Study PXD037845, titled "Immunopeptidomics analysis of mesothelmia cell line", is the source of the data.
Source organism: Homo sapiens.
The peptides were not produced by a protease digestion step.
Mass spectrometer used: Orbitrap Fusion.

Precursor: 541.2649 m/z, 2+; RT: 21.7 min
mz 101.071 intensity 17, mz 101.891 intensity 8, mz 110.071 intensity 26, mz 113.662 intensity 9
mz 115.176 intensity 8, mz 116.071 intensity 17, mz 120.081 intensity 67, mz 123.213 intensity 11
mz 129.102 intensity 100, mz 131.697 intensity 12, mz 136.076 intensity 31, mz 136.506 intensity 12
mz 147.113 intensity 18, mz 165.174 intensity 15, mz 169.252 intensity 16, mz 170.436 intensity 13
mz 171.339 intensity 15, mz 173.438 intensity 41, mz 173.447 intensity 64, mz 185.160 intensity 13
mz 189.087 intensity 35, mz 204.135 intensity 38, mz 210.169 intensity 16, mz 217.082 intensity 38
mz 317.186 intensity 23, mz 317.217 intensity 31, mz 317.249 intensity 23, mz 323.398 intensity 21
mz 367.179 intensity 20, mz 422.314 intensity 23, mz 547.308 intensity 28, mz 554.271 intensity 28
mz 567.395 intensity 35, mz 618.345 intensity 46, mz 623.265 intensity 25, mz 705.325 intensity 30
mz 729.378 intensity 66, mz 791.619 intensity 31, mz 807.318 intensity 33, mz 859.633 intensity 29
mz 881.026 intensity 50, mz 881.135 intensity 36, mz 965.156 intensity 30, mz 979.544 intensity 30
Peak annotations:
147.11,y1
204.14,y2
317.22,y3
547.31,y5
618.35,y6
189.09,b2
129.10,y1-H2O
729.38,y7-NH3
101.07,imm(Q)
Ranked matches:
  STM(ox)QATELGK	firm
Modifications: oxidation on M3; Elemental formula: C43H76N12O18S; Mass error: +2.9 ppm; Share of listed intensity explained: 30%; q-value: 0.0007